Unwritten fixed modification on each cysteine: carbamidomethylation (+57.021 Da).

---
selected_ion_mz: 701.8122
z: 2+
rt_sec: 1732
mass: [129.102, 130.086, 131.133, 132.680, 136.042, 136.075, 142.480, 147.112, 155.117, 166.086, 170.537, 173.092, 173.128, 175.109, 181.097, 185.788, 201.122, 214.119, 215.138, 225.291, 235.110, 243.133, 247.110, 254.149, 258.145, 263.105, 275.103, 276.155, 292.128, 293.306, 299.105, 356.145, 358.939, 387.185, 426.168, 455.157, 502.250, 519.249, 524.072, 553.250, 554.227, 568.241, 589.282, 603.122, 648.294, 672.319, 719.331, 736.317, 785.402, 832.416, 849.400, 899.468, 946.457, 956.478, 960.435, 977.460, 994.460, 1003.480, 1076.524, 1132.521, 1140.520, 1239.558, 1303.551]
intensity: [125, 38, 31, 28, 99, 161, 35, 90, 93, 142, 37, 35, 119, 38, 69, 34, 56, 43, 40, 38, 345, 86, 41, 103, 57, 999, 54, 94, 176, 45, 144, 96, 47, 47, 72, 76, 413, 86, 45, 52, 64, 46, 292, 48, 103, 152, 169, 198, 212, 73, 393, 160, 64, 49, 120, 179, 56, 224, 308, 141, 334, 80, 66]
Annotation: y1 +K (147.112), y2 +E (276.155), y4 +PE (502.250), y5 +S (589.282), y6 +M(ox) (736.317), y7 +L (849.400), y8 +Q (977.460), y9 +Y (1140.520), y10 +M(diox) (1303.551), b2 +VM(diox) (263.105), b3 +Y (426.168), b4 +Q (554.227), y1-H2O (129.102), y1-NH3 (130.086), y2-H2O (258.145), y3-H2O (387.185), y6-CH4SO (672.319), y7-CH4SO (785.402), y8-NH3 (960.435), y9-CH4SO (1076.524), y10-CH4SO (1239.558), a2 (235.110), int(YQ) (292.128), int(PEE) (356.145), int(M(diox)YQ) (455.157), int(M(diox)YQL) (568.241), imm. Y (136.075)
Rank 1: VM(diox)YQLM(ox)SPEEK (prob. 0.90)
Modifications: dioxidation on M2 and oxidation on M6
Elemental formula: C59H95N13O22S2
Monoisotopic mass: 1401.6156 Da
Error: -4.1 ppm
Explained intensity: 66%
Backbone bonds with an ion: 9 of 10
Taxon: Flavobacterium johnsoniae
Neutral mass: 1401.610 Da

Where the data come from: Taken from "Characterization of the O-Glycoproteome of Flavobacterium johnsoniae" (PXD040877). Source species: Flavobacterium johnsoniae UW101. Cells fractionated into membrane, soluble and culture fluid; SDS-PAGE, 12 gel bands excised, in-gel trypsin digestion; label-free LC-MS/MS on Orbitrap Fusion Lumos. The sample: strain: UW101; extract: SDS-PAGE gel bands, trypsin digest. Proteins were cut into peptides with trypsin. Which instrument? Orbitrap Fusion Lumos.